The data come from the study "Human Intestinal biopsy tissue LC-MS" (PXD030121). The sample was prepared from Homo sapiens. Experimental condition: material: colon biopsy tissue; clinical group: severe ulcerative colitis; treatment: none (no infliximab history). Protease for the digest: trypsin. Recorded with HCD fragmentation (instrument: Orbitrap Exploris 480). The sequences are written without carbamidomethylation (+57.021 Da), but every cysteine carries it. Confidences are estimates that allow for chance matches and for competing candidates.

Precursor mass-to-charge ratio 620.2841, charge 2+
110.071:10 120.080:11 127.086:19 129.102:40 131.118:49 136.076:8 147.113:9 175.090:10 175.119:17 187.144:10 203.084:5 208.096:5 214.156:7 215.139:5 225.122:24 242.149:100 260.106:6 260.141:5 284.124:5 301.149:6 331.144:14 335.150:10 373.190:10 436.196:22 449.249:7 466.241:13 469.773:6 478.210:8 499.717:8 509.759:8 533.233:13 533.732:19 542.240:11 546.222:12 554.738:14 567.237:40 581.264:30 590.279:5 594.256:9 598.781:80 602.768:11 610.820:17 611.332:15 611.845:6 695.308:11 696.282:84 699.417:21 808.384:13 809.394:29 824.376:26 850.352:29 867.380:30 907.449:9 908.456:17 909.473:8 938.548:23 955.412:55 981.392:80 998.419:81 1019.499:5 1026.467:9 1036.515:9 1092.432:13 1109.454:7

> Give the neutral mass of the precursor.
1238.554 Da; that is (m/z − 1.00728) times 2.

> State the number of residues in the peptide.
The peptide is 9 residues long.

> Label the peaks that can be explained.
y1 +R	175.119
y2 +C	335.150
y3 +T	436.196
y4 +M	567.237
y4++	284.124
y5 +E	696.282
y6 +K(carb)	867.380
y7 +M	998.419
y7++	499.717
b2 +LQ	242.149
b3 +M	373.190
b8++	533.233
y6-NH3	850.352
y7-NH3	981.392
y8-NH3	1109.454
y8-H2O++	554.738
b2-NH3	225.122
a2	214.156
internal QM	260.106
internal K(carb)E	301.149

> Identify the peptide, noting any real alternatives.
  LQMK(carb)EMTCR	90%

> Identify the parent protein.
Proteasome subunit alpha type-3 (PSMA3, P25788), residues 180 to 188.

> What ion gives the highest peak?
mz=242.149; ion=b2; description=the first 2 residues (LQ), charge 1+

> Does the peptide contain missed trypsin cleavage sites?
None.